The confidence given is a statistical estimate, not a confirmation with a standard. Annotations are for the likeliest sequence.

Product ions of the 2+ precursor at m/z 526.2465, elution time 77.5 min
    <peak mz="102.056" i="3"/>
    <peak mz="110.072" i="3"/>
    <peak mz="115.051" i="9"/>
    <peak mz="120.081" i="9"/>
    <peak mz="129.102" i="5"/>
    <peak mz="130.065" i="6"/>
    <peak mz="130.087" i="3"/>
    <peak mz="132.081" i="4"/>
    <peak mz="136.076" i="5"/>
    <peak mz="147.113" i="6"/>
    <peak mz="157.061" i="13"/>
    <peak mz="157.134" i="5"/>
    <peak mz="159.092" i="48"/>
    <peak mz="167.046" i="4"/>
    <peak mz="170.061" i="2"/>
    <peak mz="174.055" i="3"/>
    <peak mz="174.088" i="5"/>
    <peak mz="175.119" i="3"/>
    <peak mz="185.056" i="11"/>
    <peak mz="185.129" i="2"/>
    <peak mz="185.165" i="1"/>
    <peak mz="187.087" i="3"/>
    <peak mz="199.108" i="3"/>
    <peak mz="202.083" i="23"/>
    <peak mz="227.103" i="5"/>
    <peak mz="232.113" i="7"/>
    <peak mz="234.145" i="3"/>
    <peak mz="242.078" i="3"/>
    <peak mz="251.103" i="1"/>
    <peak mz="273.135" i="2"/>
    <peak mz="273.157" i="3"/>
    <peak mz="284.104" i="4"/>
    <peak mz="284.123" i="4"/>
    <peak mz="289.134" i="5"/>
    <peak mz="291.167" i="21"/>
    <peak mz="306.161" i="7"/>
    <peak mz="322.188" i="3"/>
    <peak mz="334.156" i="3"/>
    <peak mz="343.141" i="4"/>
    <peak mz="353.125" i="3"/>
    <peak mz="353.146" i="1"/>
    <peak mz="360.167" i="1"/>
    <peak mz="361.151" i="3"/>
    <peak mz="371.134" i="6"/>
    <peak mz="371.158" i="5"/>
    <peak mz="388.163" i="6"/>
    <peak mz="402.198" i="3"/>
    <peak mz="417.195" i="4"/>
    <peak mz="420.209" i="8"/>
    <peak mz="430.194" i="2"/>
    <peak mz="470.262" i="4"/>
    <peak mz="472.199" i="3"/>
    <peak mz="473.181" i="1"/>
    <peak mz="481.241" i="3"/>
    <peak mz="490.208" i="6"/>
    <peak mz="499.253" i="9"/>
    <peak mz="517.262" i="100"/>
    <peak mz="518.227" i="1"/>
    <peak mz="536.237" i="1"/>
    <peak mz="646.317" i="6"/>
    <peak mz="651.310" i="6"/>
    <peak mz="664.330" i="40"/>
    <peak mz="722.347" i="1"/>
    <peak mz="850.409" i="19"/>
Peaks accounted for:
147.11  y1 +K
234.15  y2 +S
291.17  y3 +G
420.21  y4 +E
517.26  y5 +P
664.33  y6 +F
850.41  y7 +W
202.08  b2 +SN
388.16  b3 +W
129.10  y1-18
130.09  y1-17
273.16  y3-18
402.20  y4-18
499.25  y5-18
646.32  y6-18
417.20  y7-17(2+)
185.06  b2-17
371.13  b3-17
174.09  a2
360.17  a3
199.11  PE-28 internal
227.10  PE internal
284.12  PEG internal
306.16  WF-28 internal
334.16  WF internal
371.16  PEGS internal
102.06  E immonium
120.08  F immonium
159.09  W immonium
Shortlist:
* SNWFPEGSK [0.99]
Mods: none; Formula: C48H66N12O15; Monoisotopic mass: 1050.4771 Da; Precursor error: +1.3 ppm; Measured neutral mass: 1050.478 Da; Residues whose order the peaks leave open: S1-N2

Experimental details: Organism(s): Homo sapiens. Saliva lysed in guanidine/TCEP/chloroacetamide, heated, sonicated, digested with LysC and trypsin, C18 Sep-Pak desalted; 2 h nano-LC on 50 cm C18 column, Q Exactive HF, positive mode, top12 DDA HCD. Sample conditions: material: stimulated saliva; extract: LysC and trypsin digest; method: nano-LC C18 reversed phase, Q Exactive HF, top12 DDA HCD. Fragmentation mode: HCD.